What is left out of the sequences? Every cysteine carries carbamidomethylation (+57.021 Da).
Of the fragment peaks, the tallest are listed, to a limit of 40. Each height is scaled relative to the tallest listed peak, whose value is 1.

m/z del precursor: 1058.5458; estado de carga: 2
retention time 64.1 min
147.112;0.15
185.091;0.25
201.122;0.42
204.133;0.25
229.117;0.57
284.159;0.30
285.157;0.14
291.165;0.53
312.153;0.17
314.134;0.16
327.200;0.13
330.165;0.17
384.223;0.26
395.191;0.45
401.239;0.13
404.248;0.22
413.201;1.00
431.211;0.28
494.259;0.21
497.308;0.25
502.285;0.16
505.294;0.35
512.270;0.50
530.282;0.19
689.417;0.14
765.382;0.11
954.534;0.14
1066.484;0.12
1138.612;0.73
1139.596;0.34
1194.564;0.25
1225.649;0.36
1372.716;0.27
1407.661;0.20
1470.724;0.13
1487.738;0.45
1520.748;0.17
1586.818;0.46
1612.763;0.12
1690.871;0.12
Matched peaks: 147.112 is y1 | 185.091 is internal SP | 201.122 is a2 | 204.133 is y2 | 229.117 is b2 | 291.165 is y3 | 312.153 is b3-H2O | 330.165 is b3 | 401.239 is internal TTVV | 404.248 is y4 | 413.201 is b4-H2O | 431.211 is b4 | 502.285 is a5 | 505.294 is y5 | 512.270 is b5-H2O | 530.282 is b5 | 689.417 is y7 | 954.534 is y9 | 1138.612 is y11 | 1225.649 is y12 | 1372.716 is y13 | 1470.724 is y14-NH3 | 1487.738 is y14 | 1586.818 is y15
Best hit: VETTVVDFSPSHQALTLSGK
Match confidence: 99%
Modified residues: none | Error: -3.7 ppm | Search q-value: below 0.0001 | Organism: Nitrospira moscoviensis | Residues the ladder does not order: V1-E2, P10-S11, H12-Q13, A14-L15

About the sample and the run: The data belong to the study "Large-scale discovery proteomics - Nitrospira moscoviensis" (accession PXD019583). The sample under study is from Nitrospira moscoviensis. Recorded for this sample: run type: fraction series; strain: M-1; genome: NZ_CP011801.1; material: cells; medium: NOB mineral salts medium with nitrite; setting: membrane bioreactor, steady state; extract: soluble protein fraction, high pH reversed-phase fractionated; fraction: high pH fraction 6. Enzyme: trypsin. For these measurements the instrument was Q Exactive.